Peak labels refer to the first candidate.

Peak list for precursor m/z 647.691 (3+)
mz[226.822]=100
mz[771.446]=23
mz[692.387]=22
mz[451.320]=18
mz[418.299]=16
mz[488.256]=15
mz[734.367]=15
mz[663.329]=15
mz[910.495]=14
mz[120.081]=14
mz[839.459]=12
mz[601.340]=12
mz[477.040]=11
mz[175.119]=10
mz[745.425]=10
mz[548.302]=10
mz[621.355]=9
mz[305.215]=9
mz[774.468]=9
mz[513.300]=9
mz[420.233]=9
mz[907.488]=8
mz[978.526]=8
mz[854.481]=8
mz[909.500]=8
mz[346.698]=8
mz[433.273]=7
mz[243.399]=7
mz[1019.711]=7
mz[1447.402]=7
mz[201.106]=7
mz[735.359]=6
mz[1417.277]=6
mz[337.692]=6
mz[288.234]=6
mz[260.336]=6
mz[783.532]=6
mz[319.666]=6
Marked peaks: y1 = 175.119, y5 = 488.256, y6 = 601.340, y8 = 771.446, b3 = 621.355, b4 = 692.387, b5 = 839.459, b6 = 910.495, y9-CH4SO = 854.481, imm F = 120.081, tag ion = 305.215
Putative IDs:
1) (tmtpro)-SQTAFALM(ox)GLLAANGR (confidence 99%)
Calculated monoisotopic mass: 1940.0474 Da; Cleavages seen: 8 of 15; Order not shown by the fragments: S1-T3, L7-M8, G9-L10, A12-G15

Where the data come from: Peptides were generated by digestion with trypsin. What were the spectra measured on? Orbitrap Fusion Lumos.